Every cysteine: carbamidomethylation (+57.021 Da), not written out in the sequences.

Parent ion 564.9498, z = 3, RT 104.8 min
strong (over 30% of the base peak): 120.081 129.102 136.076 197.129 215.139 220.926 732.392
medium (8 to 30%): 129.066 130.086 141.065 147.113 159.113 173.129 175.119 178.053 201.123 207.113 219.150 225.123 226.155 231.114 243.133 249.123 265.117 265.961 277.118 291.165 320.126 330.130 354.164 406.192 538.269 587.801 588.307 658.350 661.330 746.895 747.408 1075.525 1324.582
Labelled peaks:
215.139 a2
129.102 y1-18
120.081 Imm-F
732.392 y7
538.269 y10^2
291.165 y3
588.307 y11^2 M+1
147.113 y1
225.123 b2-18
330.130 int(VDD)
587.801 y11^2
1075.525 y10
661.330 y12^2
243.133 b2
130.086 y1-17
249.123 int(EF-28)
277.118 int(EF)
354.164 b3-18
226.155 int(PK)
406.192 y4
Plausible peptides: {"EIEFVDDLPKTN(+0.98)SGK": "98%"}
Formula: C74H117N17O28; Calculated mass: 1691.8254 Da; Matched intensity: 60%; Cleavages seen: 8 of 14; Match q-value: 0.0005; Measured neutral mass: 1691.828 Da; Order not shown by the fragments: E1-I2, D6-L8, P9-T11, S13-G14

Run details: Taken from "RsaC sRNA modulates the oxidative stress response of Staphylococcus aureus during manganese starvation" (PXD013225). The material is from Staphylococcus aureus. Recorded for this sample: material: cytoplasmic proteins; method: label-free nanoLC-MS/MS. Peptides were generated by digestion with trypsin.